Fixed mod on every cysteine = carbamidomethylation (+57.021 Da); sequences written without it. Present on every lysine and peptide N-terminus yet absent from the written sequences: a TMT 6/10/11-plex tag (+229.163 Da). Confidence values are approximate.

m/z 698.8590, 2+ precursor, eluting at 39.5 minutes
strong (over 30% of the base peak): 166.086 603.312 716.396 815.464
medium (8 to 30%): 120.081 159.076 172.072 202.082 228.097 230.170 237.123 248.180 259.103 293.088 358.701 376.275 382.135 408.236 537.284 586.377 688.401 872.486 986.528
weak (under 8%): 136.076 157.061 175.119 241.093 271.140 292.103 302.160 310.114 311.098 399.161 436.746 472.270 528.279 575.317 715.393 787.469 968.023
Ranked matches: {"GQGMLVGNSSAF": 0.99}
Chemical formula: C57[13C]4H98N15[15N]O19S
Monoisotopic mass: 1395.7019 Da
Intensity explained: 70%
Cleavages seen: 8 of 11
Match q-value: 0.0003
Measured neutral mass: 1395.703 Da
Peptide ends: one end was not made by the enzyme
Annotated peaks: [(120.081, "F immonium"), (159.076, "internal SA"), (166.086, "y(1)"), (172.072, "internal GN"), (202.082, "internal NS"), (230.170, "tag ion"), (237.123, "y(2)"), (241.093, "internal GNS-18"), (259.103, "internal GNS"), (271.140, "internal VGN"), (472.270, "b(3)"), (575.317, "a(4)"), (603.312, "b(4)"), (688.401, "a(5)"), (716.396, "b(5)"), (787.469, "a(6)"), (815.464, "b(6)"), (872.486, "b(7)"), (986.528, "b(8)")]

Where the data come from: The sample under study is from Oceanidesulfovibrio marinus. Proteolysis: trypsin. The measurements used Q Exactive Plus as the mass spectrometer and HCD for fragmentation.